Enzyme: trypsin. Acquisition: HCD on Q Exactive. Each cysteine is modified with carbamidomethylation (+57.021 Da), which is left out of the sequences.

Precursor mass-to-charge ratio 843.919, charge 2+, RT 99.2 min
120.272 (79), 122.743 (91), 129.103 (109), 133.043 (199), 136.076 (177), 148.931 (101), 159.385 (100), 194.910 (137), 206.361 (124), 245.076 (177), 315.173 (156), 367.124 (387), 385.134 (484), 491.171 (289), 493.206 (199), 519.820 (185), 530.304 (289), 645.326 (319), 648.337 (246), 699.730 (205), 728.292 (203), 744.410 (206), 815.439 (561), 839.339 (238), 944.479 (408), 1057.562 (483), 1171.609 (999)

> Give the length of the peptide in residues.
A total of 15 residues.

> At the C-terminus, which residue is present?
Arginine, written R.

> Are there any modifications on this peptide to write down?
No modifications to list.

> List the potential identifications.
EDASINLEAVDQLNR, probability 99%

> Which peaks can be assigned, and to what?
245.076 -> b2, 385.134 -> b4-H2O, 530.304 -> y4, 645.326 -> y5, 744.410 -> y6, 815.439 -> y7, 944.479 -> y8, 1057.562 -> y9, 1171.609 -> y10

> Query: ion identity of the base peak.
You are looking at y10 at m/z 1171.609, which corresponds to the last 10 residues (NLEAVDQLNR), charge 1+.

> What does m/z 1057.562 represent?
m/z 1057.562 represents y9, namely the last 9 residues (LEAVDQLNR), charge 1+.

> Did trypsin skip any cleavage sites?
Zero missed sites.

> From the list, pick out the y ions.
y4, y5, y6, y7, y8, y9 and y10.